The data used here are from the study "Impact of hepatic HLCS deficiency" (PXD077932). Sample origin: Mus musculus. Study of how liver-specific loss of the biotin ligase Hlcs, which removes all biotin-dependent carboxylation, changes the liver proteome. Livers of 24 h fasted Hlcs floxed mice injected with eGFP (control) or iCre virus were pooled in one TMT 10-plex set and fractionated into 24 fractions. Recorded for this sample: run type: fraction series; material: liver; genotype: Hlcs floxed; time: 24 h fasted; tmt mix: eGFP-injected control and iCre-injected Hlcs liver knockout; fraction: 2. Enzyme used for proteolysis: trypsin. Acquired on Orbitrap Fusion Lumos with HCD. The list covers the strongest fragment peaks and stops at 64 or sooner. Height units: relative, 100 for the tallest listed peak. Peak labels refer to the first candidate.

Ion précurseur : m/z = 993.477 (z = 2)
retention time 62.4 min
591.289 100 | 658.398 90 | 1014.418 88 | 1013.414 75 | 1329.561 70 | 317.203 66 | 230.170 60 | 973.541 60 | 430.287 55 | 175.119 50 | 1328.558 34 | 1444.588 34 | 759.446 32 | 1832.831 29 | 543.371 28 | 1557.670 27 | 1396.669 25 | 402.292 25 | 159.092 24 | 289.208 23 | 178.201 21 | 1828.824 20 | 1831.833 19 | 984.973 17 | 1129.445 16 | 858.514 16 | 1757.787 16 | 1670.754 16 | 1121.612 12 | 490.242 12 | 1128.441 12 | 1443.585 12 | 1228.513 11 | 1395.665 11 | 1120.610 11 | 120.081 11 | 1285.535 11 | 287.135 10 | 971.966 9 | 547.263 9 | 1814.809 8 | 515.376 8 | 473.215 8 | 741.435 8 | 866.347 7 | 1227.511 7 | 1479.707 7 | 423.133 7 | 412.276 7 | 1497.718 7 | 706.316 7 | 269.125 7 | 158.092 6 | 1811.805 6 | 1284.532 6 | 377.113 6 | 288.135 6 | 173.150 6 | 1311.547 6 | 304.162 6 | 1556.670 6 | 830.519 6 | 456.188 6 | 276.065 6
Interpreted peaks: 175.119 (y1 +R), 304.162 (y2 +E), 490.242 (y3 +W), 591.289 (y4 +T), 706.316 (y5 +D), 866.347 (y6 +C[+57.0215]), 1013.414 (y7 +F), 1128.441 (y8 +D), 1227.511 (y9 +V), 1328.558 (y10 +T), 1443.585 (y11 +D), 1556.670 (y12 +L), 317.203 (b1 +[+229.1629]-S), 430.287 (b2 +L), 543.371 (b3 +L), 658.398 (b4 +D), 759.446 (b5 +T), 858.514 (b6 +V), 973.541 (b7 +D), 1120.610 (b8 +F), 1395.665 (b10 +C[+57.0215]D), 158.092 (y1-17), 287.135 (y2-17), 473.215 (y3-17), 412.276 (b2-18), 741.435 (b5-18), 289.208 (a1), 402.292 (a2), 515.376 (a3), 830.519 (a6), 984.973 (prec-17^2+), 276.065 (C[+57.0215]D internal), 288.135 (TW internal), 377.113 (C[+57.0215]DT internal), 423.133 (DFC[+57.0215] internal), 120.081 (immonium F), 159.092 (immonium W), 230.170 (intact tag), 1014.418 (y7 isotope), 1121.612 (b8 isotope), 1129.445 (y8 isotope)
Matches:
* [+229.1629]-SLLDTVDFC[+57.0215]DTWER (99%)
PTMs: a TMT 6/10/11-plex tag on the N-terminus and carbamidomethylation on C9 | Bonds covered: 13 of 13 | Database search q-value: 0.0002 | Source protein: Aldo-keto reductase family 1 member C13 (Akr1c13, Q8VC28) | Residues: 137-150 | Protein's organism: Mus musculus | Neutral mass: 1984.939 Da